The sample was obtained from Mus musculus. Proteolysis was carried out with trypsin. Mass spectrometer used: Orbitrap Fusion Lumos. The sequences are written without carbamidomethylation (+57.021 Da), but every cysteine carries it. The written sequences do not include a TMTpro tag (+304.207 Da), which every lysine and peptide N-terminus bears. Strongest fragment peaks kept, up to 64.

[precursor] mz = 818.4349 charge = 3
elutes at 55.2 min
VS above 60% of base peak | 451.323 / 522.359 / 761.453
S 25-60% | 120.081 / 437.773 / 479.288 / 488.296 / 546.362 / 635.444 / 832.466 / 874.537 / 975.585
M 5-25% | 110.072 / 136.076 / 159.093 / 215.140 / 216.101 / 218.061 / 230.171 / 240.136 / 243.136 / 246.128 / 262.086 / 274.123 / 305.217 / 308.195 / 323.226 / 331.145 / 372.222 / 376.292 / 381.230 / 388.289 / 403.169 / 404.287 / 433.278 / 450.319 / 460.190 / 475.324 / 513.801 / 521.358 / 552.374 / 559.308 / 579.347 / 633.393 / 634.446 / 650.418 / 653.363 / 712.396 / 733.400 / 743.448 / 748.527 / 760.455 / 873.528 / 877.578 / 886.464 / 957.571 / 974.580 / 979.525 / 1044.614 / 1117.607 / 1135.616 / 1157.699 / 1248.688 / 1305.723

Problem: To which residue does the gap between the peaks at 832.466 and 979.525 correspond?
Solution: The distance between the peaks is 147.059, which fits the residue mass of phenylalanine (F), 147.068.

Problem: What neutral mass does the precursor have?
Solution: Result 2452.283 Da; calc: (m/z − 1.00728) × 3.

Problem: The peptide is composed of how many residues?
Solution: Number of residues: 16.

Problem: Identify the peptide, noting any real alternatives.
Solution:
* QWGGVFFAEIQSSCTK (99%)

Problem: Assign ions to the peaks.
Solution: 451.323 y1, 552.374 y2, 712.396 y3, 886.464 y5, 433.278 b1, 733.400 b4, 832.466 b5, 979.525 b6, 120.081 imm F, 159.093 imm W, 305.217 whole tag
Looks chimeric with: VAASQLTCLGCLELIAK (3+, m/z 819.14): 475.324 b2, 522.359 y2, 546.362 b3, 633.393 b4, 635.444 y3, 748.527 y4, 761.453 b5, 874.537 b6, 877.578 y5, 975.585 b7, 1135.616 b8, 1305.723 b10